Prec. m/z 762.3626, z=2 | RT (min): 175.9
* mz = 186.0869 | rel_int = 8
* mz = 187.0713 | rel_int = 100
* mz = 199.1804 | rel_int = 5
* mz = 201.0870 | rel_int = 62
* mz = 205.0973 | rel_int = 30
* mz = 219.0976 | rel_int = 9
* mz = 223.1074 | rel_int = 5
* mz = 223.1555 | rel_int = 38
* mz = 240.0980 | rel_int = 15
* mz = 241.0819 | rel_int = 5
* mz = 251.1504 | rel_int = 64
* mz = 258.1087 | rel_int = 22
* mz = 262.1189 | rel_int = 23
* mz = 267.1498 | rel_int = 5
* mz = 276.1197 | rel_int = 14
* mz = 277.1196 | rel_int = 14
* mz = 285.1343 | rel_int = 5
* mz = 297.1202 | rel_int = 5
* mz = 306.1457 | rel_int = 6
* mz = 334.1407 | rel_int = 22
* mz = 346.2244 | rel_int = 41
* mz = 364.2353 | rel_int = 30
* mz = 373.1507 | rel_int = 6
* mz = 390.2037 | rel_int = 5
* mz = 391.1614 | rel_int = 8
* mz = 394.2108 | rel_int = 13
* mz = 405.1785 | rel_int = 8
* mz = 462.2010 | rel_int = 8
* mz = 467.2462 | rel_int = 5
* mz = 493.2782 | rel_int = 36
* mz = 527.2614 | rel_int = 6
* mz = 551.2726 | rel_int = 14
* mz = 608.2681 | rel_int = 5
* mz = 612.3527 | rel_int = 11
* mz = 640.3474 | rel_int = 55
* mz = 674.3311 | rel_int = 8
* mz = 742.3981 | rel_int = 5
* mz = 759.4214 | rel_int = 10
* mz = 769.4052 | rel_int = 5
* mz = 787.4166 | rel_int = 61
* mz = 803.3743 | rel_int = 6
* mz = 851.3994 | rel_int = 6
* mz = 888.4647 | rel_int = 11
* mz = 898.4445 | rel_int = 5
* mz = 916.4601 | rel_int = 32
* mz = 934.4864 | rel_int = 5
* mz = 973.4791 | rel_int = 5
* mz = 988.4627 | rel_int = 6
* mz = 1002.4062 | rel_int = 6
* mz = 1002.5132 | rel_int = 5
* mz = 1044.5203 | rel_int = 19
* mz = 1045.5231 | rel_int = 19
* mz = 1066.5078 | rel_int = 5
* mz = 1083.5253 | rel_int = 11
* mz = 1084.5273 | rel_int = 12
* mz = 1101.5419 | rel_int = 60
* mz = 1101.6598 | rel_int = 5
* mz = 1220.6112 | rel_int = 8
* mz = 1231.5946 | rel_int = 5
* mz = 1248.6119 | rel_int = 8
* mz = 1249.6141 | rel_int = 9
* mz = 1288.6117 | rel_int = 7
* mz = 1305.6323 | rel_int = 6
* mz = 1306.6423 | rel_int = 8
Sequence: HLIEFFEQGFGEA
ID confidence: 99%
Modifications: none | Elemental formula: C72H98N16O21 | Theoretical neutral mass: 1522.7092 Da | Precursor error: +0.9 ppm | Explained intensity: 87% | From protein: Phosphocarrier protein HPr (ptsH, Q8KAF1) | Position in protein: 76-88 | Protein's organism: Chlorobaculum tepidum | Precursor neutral mass: 1522.711 Da | Order not fixed by the main ion series: H1-L2, E12-A13
Peaks accounted for: 219.0976 y2, 276.1197 y3, 608.2681 y6, 251.1504 b2, 364.2353 b3, 493.2782 b4, 640.3474 b5, 787.4166 b6, 394.2108 b6^2, 916.4601 b7, 1044.5203 b8, 1101.5419 b9, 551.2726 b9^2, 1248.6119 b10, 1305.6323 b11, 201.0870 y2-H2O, 258.1087 y3-H2O, 405.1785 y4-H2O, 462.2010 y5-H2O, 346.2244 b3-H2O, 769.4052 b6-H2O, 898.4445 b7-H2O, 1083.5253 b9-H2O, 1288.6117 b11-NH3, 223.1555 a2, 612.3527 a5, 759.4214 a6, 888.4647 a7, 1220.6112 a10, 186.0869 int(QG), 187.0713 int(GE), 205.0973 int(GF), 262.1189 int(GFG), 277.1196 int(EF), 334.1407 int(FGE), 390.2037 int(IEF), 391.1614 int(GFGE), 1045.5231 b8 iso1, 1084.5273 b9-H2O iso1, 1249.6141 b10 iso1, 1306.6423 b11 iso1

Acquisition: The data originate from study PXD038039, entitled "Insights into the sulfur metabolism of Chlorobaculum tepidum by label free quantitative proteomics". The specimen is from Chlorobaculum tepidum TLS. Protein digestion was performed with trypsin. Peptides were fragmented with HCD.